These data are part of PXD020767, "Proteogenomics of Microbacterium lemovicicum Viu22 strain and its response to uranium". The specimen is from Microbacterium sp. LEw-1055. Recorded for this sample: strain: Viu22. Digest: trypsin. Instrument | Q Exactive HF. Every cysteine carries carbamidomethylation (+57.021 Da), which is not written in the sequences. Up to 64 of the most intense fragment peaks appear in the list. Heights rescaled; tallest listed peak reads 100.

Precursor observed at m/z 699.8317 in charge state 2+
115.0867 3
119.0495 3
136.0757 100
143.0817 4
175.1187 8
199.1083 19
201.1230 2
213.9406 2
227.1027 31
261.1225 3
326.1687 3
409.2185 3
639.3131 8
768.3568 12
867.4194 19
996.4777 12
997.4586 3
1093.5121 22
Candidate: AAYPEVETEYAR
P(correct): 99%
Chemical formula: C62H91N15O22
Theoretical neutral mass: 1397.6463 Da
Precursor mass error: +1.8 ppm
Backbone bonds with an ion: 8 of 11
Explained peaks: 115.0867 is a(2) | 136.0757 is imm. Y | 143.0817 is b(2) | 175.1187 is y(1) | 199.1083 is internal-PE-CO | 227.1027 is internal-PE | 261.1225 is internal-YP | 326.1687 is internal-PEV | 409.2185 is y(3) | 639.3131 is y(5) | 768.3568 is y(6) | 867.4194 is y(7) | 996.4777 is y(8) | 1093.5121 is y(9)